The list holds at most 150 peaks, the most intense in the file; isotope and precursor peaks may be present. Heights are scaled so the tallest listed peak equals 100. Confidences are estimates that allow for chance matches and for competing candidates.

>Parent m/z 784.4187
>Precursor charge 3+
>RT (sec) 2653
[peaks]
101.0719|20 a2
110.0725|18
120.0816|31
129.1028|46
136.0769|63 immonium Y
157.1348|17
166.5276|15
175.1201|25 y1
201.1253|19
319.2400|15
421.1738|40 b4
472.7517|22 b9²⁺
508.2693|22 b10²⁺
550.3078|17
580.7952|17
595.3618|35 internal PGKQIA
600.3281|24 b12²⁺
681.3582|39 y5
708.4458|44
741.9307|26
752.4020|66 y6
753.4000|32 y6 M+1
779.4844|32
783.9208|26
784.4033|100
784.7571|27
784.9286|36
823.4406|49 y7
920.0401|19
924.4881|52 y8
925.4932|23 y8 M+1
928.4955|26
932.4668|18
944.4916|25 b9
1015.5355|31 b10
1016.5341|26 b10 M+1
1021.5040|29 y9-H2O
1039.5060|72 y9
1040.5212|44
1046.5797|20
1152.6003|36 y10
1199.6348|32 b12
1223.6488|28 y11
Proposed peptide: AGYEPGKQIALAIDTAATELYR
Confidence in the match: 0.99
Modifications: none | Elemental formula: C105H167N27O34 | Error: +7.4 ppm | Matched intensity: 56% | Backbone bonds with an ion: 11 of 21 | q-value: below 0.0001 | Protein match: Enolase (eno, A0A8S0W6A8) | Protein's organism: Acididesulfobacillus acetoxydans | Measured neutral mass: 2350.234 Da

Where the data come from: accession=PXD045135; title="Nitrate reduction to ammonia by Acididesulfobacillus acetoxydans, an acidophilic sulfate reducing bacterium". Sample organism: Acididesulfobacillus acetoxydans. Experimental condition: strain: DSM 29876; material: cells; medium: anoxic basal medium with glycerol and yeast extract; time: mid-exponential phase; treatment: nitrate as electron acceptor (20 mM nitrate). Proteolysis was carried out with trypsin. How were the spectra acquired? On Orbitrap Exploris 480, using HCD.